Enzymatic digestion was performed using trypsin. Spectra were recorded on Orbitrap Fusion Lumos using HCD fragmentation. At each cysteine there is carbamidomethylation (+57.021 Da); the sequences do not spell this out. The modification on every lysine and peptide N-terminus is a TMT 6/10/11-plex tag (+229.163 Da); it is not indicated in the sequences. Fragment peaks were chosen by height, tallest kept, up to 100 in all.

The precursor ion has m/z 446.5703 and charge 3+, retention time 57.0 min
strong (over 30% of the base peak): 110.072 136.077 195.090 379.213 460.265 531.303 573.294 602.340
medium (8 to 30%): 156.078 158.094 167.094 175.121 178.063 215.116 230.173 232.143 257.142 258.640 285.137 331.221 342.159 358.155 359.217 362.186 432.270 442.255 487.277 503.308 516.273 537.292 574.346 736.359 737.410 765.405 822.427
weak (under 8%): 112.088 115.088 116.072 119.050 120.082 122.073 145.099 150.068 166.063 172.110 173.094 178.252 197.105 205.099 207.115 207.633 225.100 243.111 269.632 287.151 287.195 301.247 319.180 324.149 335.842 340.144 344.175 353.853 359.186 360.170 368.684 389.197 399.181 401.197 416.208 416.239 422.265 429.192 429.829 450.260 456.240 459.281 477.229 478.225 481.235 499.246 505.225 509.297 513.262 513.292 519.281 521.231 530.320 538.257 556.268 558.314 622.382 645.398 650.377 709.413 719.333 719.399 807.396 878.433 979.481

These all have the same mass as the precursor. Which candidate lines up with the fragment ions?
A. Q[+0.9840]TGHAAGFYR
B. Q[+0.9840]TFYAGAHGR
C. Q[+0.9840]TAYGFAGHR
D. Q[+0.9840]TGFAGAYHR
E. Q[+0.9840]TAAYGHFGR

Final answer: E, Q[+0.9840]TAAYGHFGR. How many b and y ions does each candidate match? 5 for A, 6 for B, 7 for C, 5 for D and 18 for E.

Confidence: 99%
Assignments: {"y1": 175.12, "y2": 232.14, "y3": 379.21, "y4": 516.27, "y4++": 258.64, "y5": 573.29, "y5++": 287.15, "y6": 736.36, "y6++": 368.68, "y7": 807.40, "y8": 878.43, "y9": 979.48, "b1": 359.22, "b2": 460.27, "b3": 531.30, "b4": 602.34, "b5": 765.41, "b6": 822.43, "y1-NH3": 158.09, "y2-NH3": 215.12, "y3-NH3": 362.19, "y4-NH3": 499.25, "y5-NH3": 556.27, "y6-NH3": 719.33, "y6-NH3++": 360.17, "y9-H2O++": 481.24, "b2-H2O": 442.26, "b3-H2O": 513.29, "a1": 331.22, "a2": 432.27, "a3": 503.31, "a4": 574.35, "a5": 737.41, "int(TA-CO)": 145.10, "int(GH-CO)": 167.09, "int(TA)": 173.09, "int(GH)": 195.09, "int(FG)": 205.10, "int(HF-CO)": 257.14, "int(HF)": 285.14, "int(GHF)": 342.16, "int(YGH)": 358.16, "int(GHFG)": 399.18, "int(AYGH)": 429.19, "int(YGHF)": 505.23, "imm. H": 110.07, "imm. R-NH3": 112.09, "imm. F": 120.08, "imm. Y": 136.08, "intact tag": 230.17}